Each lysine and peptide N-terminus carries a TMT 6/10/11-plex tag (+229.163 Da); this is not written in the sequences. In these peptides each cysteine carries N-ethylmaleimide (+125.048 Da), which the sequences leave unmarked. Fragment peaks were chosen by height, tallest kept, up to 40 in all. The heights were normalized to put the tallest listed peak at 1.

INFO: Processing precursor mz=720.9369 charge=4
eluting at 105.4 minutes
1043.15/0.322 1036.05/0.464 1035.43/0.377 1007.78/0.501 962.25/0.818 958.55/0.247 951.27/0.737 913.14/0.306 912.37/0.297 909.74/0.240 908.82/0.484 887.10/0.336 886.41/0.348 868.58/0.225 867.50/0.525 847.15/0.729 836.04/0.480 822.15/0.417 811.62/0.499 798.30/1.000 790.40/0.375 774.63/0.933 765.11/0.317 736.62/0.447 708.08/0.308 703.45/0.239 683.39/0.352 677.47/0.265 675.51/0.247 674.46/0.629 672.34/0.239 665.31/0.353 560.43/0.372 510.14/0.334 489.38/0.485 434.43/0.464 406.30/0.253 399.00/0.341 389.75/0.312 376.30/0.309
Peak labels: 376.30 y1 +K, 489.38 y2 +L, 560.43 y3 +A, 674.46 y4 +N, 811.62 y5 +H, 406.30 y5²⁺, 958.55 y6 +F, 822.15 y10²⁺, 886.41 y11²⁺ +E, 951.27 y12²⁺ +E, 1007.78 y13²⁺ +L, 672.34 y13³⁺, 1043.15 y14²⁺ +A, 847.15 y19³⁺, 683.39 b5, 867.50 b7 +LA, 677.47 b11²⁺, 912.37 b13²⁺ +LK, 962.25 b14²⁺ +V, 1036.05 b15²⁺ +F, 675.51 y4 iso1, 868.58 b7 iso1
Best hit: LPAATLALEEDLKVFHNALK
Estimated confidence: 99%
Mods: only the fixed ones
Molecular formula: C125[13C]12H225N28[15N]3O35
Monoisotopic mass: 2879.7093 Da
Matched intensity: 55%
Bonds covered: 15 of 19
Protein: Neurofibromin (Nf1, Q04690)
Location: 1728-1747
Protein's organism: Mus musculus
Precursor neutral mass: 2879.718 Da

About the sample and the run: Derived from Mus musculus. Protease for the digest: trypsin. Fragment spectra were generated by CID and measured on LTQ Orbitrap Velos. Expect fragment mass errors of up to 0.5 m/z.